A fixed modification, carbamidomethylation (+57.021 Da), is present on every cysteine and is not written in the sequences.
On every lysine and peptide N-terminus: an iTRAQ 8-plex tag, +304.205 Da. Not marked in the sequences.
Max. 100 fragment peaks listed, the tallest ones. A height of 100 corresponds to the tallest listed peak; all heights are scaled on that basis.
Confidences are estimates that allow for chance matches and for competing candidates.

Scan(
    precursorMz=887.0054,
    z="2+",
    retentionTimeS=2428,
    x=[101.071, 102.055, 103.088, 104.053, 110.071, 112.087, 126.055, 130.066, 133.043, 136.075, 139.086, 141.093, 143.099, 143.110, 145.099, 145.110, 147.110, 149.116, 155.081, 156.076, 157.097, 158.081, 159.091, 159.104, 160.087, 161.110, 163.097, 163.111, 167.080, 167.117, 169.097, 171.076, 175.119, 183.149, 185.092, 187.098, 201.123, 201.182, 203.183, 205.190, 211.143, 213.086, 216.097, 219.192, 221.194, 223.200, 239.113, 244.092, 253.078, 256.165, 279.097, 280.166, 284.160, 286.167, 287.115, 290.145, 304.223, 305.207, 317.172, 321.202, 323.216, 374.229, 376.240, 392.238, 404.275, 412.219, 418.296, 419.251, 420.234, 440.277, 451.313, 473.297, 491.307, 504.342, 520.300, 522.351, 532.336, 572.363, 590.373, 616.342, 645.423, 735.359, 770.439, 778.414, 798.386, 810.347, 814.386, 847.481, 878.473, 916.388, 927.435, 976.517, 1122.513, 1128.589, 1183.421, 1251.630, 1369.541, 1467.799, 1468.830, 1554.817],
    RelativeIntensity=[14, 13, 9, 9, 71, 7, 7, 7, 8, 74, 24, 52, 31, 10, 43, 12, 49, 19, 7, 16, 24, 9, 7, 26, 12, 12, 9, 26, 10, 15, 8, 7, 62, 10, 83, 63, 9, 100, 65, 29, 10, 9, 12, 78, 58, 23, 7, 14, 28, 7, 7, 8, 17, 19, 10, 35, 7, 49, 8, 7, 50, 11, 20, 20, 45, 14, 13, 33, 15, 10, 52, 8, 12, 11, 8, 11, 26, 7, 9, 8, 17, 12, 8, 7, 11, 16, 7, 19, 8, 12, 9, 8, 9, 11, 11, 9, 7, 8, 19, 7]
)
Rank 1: NLISDEFQAK [fairly confident, 90%]
Modifications: only the fixed ones
Calculated monoisotopic mass: 1771.9930 Da
Explained intensity: 11%
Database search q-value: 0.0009
Species: Penaeus vannamei
Order taken from the database: S4-D5, F7-Q8
Fragment matches: 451.313: y1; 522.351: y2; 1128.589: y7; 419.251: b1; 532.336: b2; 645.423: b3; 847.481: b5; 976.517: b6; 1251.630: b8; 504.342: a2; 878.473: parent-NH3 2+; 101.071: immonium Q; 102.055: immonium E

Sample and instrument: Source organism: Penaeus vannamei. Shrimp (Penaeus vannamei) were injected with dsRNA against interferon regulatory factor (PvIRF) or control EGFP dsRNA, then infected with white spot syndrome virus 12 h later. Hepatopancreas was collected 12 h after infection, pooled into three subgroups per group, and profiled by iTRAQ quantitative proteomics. Conditions of this sample: material: hepatopancreas; treatment: white spot syndrome virus infection; time: 12 h post infection. Enzyme: trypsin. These spectra were measured on Q Exactive HF.